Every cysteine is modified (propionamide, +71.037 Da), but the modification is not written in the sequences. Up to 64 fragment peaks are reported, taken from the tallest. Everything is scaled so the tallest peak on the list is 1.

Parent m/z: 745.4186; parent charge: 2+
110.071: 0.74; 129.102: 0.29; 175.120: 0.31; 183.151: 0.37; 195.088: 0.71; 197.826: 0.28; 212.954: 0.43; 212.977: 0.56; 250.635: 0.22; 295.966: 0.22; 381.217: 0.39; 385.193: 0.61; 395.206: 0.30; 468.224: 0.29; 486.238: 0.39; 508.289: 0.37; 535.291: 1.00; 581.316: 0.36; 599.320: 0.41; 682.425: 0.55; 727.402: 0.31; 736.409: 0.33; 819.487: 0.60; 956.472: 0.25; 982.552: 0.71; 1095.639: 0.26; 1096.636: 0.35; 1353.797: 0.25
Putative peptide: HGSIIYHPSLLPR
Assignment confidence: likely, 70%
Runners-up: HGSIIYHPSILPR - unlikely, 30%
Annotation under the best match:
* 110.071 = Imm-H
* 175.120 = y1
* 195.088 = b2
* 395.206 = b4
* 508.289 = b5
* 682.425 = y6
* 736.409 = precursor-H2O++
* 819.487 = y7
* 982.552 = y8
* 1095.639 = y9
* 1096.636 = y9 M+1

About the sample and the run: Organism: Bos taurus. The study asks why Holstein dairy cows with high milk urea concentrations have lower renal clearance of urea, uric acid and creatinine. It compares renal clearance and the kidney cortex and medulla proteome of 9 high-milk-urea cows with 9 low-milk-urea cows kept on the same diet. Recorded for this sample: strain: German Holstein; material: kidney cortex and medulla; medium: total mixed ration, 15% crude protein. Digestion protease: trypsin. Instrument used: Q Exactive HF.